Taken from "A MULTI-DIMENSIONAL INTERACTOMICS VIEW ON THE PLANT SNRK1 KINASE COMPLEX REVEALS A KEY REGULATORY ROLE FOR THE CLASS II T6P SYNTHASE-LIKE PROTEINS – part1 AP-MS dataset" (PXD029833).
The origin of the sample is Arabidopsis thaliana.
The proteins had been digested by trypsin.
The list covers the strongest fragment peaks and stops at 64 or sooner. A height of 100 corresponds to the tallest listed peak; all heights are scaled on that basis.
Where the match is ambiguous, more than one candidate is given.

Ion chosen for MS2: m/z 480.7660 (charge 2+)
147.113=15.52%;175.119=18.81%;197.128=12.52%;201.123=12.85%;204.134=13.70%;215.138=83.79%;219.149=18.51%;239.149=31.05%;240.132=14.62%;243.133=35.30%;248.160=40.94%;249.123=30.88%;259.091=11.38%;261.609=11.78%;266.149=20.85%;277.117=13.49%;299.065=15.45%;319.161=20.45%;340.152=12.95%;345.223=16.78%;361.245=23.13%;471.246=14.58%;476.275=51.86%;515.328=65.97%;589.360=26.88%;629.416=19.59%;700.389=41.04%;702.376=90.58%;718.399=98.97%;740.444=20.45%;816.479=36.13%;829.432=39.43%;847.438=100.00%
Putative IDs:
- IEELDITK, 99%
PTMs: none
Formula: C42H73N9O16
Matched intensity: 54%
Bonds covered: 7 of 7
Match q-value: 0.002
Neutral mass: 959.517 Da
Order taken from the database: none
Explained peaks: {"147.113": "y1", "215.138": "a2", "243.133": "b2", "248.160": "y2", "259.091": "EE internal", "361.245": "y3", "471.246": "ELDI internal", "476.275": "y4", "589.360": "y5", "700.389": "y6-H2O", "718.399": "y6", "829.432": "y7-H2O", "847.438": "y7"}